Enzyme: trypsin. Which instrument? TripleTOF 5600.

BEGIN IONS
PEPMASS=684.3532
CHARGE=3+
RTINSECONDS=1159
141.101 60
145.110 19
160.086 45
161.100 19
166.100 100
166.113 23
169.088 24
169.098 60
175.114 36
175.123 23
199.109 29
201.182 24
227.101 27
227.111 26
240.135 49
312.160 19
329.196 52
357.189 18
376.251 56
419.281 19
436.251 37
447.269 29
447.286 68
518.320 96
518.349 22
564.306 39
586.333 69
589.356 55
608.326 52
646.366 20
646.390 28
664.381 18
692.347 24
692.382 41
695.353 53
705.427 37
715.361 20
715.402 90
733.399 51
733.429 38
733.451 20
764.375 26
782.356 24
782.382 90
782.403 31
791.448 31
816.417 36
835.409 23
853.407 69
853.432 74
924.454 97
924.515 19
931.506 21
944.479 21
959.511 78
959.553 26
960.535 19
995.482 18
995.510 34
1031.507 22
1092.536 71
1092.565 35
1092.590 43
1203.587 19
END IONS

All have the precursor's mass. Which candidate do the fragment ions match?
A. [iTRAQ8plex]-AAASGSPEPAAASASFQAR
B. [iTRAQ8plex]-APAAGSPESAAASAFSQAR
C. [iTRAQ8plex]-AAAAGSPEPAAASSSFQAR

[iTRAQ8plex]-AAAAGSPEPAAASSSFQAR, listed as C.

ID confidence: near certain
Ion assignments: 608.326 (y5); 695.353 (y6); 782.382 (y7); 853.407 (y8); 924.454 (y9); 995.482 (y10); 1092.536 (y11); 376.251 (b1); 447.286 (b2); 518.320 (b3); 589.356 (b4); 646.390 (b5); 959.511 (b8); 357.189 (y3-NH3); 764.375 (y7-H2O); 835.409 (y8-H2O); 1203.587 (y12-H2O); 715.402 (b6-H2O); 240.135 (int. PAA)
Probable co-eluting peptide: [iTRAQ8plex]-MQQVGGNSQTEGSLPGR (3+, m/z 684.01): 586.333 (y6); 816.417 (y8); 944.479 (y9); 1031.507 (y10)